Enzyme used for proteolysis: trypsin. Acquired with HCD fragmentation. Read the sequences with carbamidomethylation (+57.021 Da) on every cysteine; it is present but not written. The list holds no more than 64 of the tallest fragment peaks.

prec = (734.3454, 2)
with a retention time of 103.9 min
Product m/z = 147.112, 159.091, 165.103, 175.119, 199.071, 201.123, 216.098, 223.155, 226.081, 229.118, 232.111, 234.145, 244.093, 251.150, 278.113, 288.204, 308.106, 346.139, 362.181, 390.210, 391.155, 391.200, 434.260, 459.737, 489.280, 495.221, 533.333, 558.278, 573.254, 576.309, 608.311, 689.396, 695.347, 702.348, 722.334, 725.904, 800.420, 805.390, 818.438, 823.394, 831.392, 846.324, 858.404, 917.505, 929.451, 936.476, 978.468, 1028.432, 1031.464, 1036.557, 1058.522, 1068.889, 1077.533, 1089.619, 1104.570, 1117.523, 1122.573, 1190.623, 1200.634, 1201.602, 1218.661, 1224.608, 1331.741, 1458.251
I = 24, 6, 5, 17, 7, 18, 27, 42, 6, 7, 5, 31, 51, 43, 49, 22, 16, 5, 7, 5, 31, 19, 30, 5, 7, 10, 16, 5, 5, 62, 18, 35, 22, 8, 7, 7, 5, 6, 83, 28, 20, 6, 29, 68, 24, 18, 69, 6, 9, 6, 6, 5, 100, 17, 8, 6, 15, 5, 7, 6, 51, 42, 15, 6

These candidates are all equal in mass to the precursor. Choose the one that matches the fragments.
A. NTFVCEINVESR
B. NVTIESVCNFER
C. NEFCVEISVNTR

Option C, NEFCVEISVNTR. For the b and y ions, the match counts are 3 for A, 1 for B and 10 for C.

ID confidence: 95%
Peak annotations: 175.12 = y1, 201.12 = internal IS, 216.10 = a2, 226.08 = b2-H2O, 229.12 = internal VE, 244.09 = b2, 308.11 = internal FC, 390.21 = y3, 489.28 = y4, 576.31 = y5, 689.40 = y6, 800.42 = y7-H2O, 818.44 = y7, 917.51 = y8, 1077.53 = y9, 1224.61 = y10
Likely co-fragmented peptide: HLEDLNTLVSLSK (2+), giving 147.11 = y1, 234.15 = y2, 251.15 = b2, 434.26 = y4, 495.22 = b4, 533.33 = y5, 823.39 = b7, 936.48 = b8, 1089.62 = y10, 1122.57 = b10, 1218.66 = y11, 1331.74 = y12